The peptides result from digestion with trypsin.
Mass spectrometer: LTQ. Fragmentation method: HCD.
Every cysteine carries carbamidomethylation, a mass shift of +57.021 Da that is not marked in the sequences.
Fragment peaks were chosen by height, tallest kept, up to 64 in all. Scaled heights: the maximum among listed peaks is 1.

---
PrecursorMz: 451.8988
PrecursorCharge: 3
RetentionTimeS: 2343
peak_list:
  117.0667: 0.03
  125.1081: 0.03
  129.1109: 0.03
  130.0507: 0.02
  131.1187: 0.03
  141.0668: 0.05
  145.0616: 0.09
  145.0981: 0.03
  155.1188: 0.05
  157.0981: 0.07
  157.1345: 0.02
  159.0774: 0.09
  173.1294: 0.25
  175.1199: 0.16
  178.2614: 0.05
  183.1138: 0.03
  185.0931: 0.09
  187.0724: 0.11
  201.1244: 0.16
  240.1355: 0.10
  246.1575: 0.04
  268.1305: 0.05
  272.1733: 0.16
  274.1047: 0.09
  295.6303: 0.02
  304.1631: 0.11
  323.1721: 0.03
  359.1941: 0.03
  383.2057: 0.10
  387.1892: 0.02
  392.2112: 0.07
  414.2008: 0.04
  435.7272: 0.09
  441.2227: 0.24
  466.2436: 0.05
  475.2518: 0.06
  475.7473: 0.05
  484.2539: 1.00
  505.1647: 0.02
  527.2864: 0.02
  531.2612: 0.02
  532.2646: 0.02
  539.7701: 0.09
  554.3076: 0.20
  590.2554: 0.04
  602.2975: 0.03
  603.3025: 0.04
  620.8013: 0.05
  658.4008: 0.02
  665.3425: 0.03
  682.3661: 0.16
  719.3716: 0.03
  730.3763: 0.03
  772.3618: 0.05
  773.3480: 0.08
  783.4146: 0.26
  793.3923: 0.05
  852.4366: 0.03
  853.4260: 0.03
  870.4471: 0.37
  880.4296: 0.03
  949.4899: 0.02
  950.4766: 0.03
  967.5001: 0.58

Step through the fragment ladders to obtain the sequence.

A precursor at m/z 451.8988 with charge 3+ means a neutral mass of 1352.675 Da.

y series, read from the C-terminus, beginning at water plus a proton (19.018):
y1 175.1199: +156.1021 = R
y2 304.1631: +129.0432 = E
y3 441.2227: +137.0596 = H
y4 554.3076: +113.0849 = L/I
y5 682.3661: +128.0585 = Q
y6 783.4146: +101.0485 = T
y7 870.4471: +87.0325 = S
y8 967.5001: +97.0530 = P
Difference between MH+ and the last y ion: 386.18 = a stretch of undetermined residues

b series | from N-terminus | start H+ (1.007):
b2 201.1244: +200.1171 = a gap that fits L/I + S, or T + V (order open)
b? 387.1892: +186.0648 = a gap that fits W, or A + D, or E + G (order open)

Result: [gap 200.1171][gap 186.0648]PSTQLHER, incomplete where a mass is shown. Each L may be isoleucine.

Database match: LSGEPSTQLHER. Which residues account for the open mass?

200.1171 Da is LS, whose residues add up to 200.116.
186.0648 Da is GE, whose residues add up to 186.064.
Peptide mass: 1352.668 Da (calculated).

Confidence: confident
Interpreted peaks: {"117.0667": "internal SG-CO", "145.0616": "internal SG", "157.0981": "internal PS-CO", "159.0774": "internal GE-CO", "173.1294": "a2", "175.1199": "y1", "183.1138": "b2-H2O", "185.0931": "internal PS", "187.0724": "internal GE", "201.1244": "b2", "240.1355": "b3-H2O", "274.1047": "internal SGE", "304.1631": "y2", "359.1941": "a4", "383.2057": "y6-H2O++", "387.1892": "b4", "392.2112": "y6++", "414.2008": "y11+++", "435.7272": "y7++", "441.2227": "y3", "475.2518": "y8-H2O++", "484.2539": "y8++", "527.2864": "internal PSTQL", "539.7701": "y9-H2O++", "554.3076": "y4", "620.8013": "y11++", "665.3425": "y5-NH3", "682.3661": "y5", "783.4146": "y6", "852.4366": "y7-H2O", "853.4260": "y7-NH3", "870.4471": "y7", "949.4899": "y8-H2O", "950.4766": "y8-NH3", "967.5001": "y8"}